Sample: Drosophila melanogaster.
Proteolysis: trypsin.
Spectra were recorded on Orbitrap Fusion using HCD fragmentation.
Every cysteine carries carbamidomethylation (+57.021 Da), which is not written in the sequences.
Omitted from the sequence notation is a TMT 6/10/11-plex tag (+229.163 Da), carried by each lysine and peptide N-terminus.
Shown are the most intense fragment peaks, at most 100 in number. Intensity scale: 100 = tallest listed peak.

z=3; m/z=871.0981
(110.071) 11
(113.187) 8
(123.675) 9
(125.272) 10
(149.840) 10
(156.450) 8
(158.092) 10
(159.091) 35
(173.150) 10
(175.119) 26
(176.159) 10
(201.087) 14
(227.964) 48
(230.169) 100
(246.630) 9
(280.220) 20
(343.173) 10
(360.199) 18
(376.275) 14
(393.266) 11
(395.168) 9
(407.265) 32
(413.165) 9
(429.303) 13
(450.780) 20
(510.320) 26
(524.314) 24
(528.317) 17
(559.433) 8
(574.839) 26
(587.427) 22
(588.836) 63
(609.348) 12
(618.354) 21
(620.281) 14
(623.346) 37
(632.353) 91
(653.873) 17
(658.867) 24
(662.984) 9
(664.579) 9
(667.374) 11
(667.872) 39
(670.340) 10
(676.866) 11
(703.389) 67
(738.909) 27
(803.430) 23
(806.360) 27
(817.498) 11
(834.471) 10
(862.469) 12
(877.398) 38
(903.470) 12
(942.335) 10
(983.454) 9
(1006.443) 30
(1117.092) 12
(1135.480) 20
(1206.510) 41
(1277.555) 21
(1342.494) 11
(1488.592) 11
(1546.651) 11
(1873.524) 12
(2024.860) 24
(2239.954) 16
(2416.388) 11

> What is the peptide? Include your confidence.
KPESFESAAAEEAWMENAR
Assignment confidence: high
Next best: none found

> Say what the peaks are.
175.119 y1 +R | 360.199 y3 +NA | 620.281 y5 +ME | 806.360 y6 +W | 877.398 y7 +A | 1006.443 y8 +E | 1135.480 y9 +E | 1206.510 y10 +A | 1277.555 y11 +A | 2024.860 y18 | 587.427 b1 +K | 407.265 b3(2+) +PE | 450.780 b4(2+) +S | 524.314 b5(2+) +F | 588.836 b6(2+) +E | 632.353 b7(2+) +S | 667.872 b8(2+) +A | 703.389 b9(2+) +A | 738.909 b10(2+) +A | 803.430 b11(2+) +E | 903.470 b13(2+) +EA | 158.092 y1-NH3 | 343.173 y3-NH3 | 395.168 y6-NH3(2+) | 1546.651 y14-H2O | 623.346 b7-H2O(2+) | 658.867 b8-H2O(2+) | 559.433 a1 | 201.087 internal-AE | 159.091 immonium W | 230.169 whole tag

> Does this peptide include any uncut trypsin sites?
Missed cleavages: none.